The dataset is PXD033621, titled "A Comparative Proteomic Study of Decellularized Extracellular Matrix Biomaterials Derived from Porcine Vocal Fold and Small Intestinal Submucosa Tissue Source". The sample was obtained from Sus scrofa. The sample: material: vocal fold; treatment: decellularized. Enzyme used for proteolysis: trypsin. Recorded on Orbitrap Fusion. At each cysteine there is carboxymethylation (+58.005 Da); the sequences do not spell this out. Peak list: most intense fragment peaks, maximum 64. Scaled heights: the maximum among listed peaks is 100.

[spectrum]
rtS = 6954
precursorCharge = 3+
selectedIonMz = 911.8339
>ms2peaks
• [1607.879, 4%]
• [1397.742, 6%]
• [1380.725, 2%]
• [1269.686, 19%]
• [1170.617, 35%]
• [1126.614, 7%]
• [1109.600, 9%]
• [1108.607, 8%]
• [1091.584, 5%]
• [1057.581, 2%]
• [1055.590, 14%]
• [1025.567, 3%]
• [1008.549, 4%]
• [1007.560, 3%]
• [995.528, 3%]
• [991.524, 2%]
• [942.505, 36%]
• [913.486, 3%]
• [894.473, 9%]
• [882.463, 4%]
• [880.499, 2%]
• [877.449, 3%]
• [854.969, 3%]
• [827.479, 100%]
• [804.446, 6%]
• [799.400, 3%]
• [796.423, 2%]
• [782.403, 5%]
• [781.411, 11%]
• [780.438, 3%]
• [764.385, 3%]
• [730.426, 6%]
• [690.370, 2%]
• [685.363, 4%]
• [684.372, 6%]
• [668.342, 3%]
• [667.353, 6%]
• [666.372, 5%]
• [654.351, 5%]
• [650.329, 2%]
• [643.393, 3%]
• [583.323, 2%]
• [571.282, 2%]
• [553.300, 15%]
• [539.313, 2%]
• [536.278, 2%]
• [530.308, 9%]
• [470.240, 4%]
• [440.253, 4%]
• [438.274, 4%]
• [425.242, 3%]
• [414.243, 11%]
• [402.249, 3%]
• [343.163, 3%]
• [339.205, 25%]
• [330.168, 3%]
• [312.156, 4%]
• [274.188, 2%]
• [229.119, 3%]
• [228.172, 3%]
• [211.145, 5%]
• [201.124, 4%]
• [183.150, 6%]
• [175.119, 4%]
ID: EVTINQNLLTPLQVDIDPSIQQVR [near certain]
Modifications: none
Bond coverage: 17 of 23
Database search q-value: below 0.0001
Observed mass: 2732.480 Da
Order not fixed by the main ion series: E1-V2, I4-N7, P11-L12
Peak labels:
175.119  y1
183.150  int PL-CO
201.124  a2
211.145  int PL
229.119  b2
274.188  y2
312.156  b3-H2O
330.168  b3
339.205  int PLQ
343.163  int QVD
402.249  y3
414.243  y7 2+
425.242  b4-H2O
438.274  int PLQV
440.253  int TPLQ
470.240  int INQN
530.308  y4
553.300  int PLQVD
643.393  y5
690.370  y12-H2O 2+
730.426  y6
799.400  b7
804.446  y14 2+
827.479  y7
854.969  y15 2+
894.473  b8-H2O
942.505  y8
1007.560  b9-H2O
1008.549  b9-NH3
1025.567  b9
1055.590  y9
1108.607  b10-H2O
1109.600  b10-NH3
1126.614  b10
1170.617  y10
1269.686  y11
1380.725  y12-NH3
1397.742  y12
1607.879  y14